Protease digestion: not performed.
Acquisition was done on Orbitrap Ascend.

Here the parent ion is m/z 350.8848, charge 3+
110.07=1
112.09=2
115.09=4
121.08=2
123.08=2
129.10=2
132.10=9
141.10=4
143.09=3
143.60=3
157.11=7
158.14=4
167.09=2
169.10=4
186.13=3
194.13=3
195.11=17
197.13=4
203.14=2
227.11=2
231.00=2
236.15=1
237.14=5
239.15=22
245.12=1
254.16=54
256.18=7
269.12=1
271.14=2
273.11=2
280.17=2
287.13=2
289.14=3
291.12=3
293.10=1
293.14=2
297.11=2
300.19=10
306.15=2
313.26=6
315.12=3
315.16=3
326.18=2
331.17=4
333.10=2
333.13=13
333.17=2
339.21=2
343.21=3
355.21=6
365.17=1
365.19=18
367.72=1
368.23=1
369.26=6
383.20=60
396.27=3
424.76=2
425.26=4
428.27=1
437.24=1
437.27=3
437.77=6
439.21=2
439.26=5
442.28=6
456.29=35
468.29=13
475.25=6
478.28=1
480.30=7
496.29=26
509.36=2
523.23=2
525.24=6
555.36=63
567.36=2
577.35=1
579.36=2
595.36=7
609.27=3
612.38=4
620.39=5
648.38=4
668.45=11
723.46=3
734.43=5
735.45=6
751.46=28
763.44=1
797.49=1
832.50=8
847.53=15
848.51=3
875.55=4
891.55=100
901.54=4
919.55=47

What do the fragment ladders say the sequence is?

Given a precursor m/z of 350.8848 and a charge of 3+, the neutral mass equals 1049.633 Da.

y ions in order from the C-terminus, measured from water plus a proton (19.018):
y1 132.10: +113.08 = L/I
y2 203.14: +71.04 = A
y3 300.19: +97.05 = P
y4 456.29: +156.10 = R
y5 555.36: +99.07 = V
y6 668.45: +113.09 = L/I
y7 797.49: +129.04 = E
Step from the final y ion to the whole peptide (MH+): 253.15 = maybe P + R; order not shown

Beginning at a proton (1.007), read the b ions from the N-terminus:
b2 254.16: +253.15 = maybe P + R; order not shown
b3 383.20: +129.04 = E
b4 496.29: +113.09 = L/I
b5 595.36: +99.07 = V
b6 751.46: +156.10 = R
b7 848.51: +97.05 = P
b8 919.55: +71.04 = A
Mass difference, last b ion to MH+ minus H2O: 113.08 = L/I

From these steps alone: [253.15 Da]ELVRPAL. Each L may be isoleucine.

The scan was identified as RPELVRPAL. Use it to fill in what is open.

Gap 253.15 -> RP (253.154)
The whole peptide comes to 1049.635 Da, against 1049.633 measured.

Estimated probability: 0.99
Fragment annotation: {"132.10": "y1", "203.14": "y2", "300.19": "y3", "456.29": "y4", "555.36": "y5", "668.45": "y6", "797.49": "y7", "254.16": "b2", "383.20": "b3", "496.29": "b4", "595.36": "b5", "751.46": "b6", "848.51": "b7", "424.76": "b7^2+", "919.55": "b8", "439.26": "y4-NH3", "236.15": "b2-H2O", "237.14": "b2-NH3", "365.19": "b3-H2O", "478.28": "b4-H2O", "577.35": "b5-H2O", "734.43": "b6-NH3", "367.72": "b6-NH3^2+", "901.54": "b8-H2O", "355.21": "a3", "468.29": "a4", "567.36": "a5", "723.46": "a6", "891.55": "a8", "141.10": "int. PA-CO", "169.10": "int. PA", "256.18": "int. VR", "369.26": "int. LVR", "112.09": "imm. R-NH3"}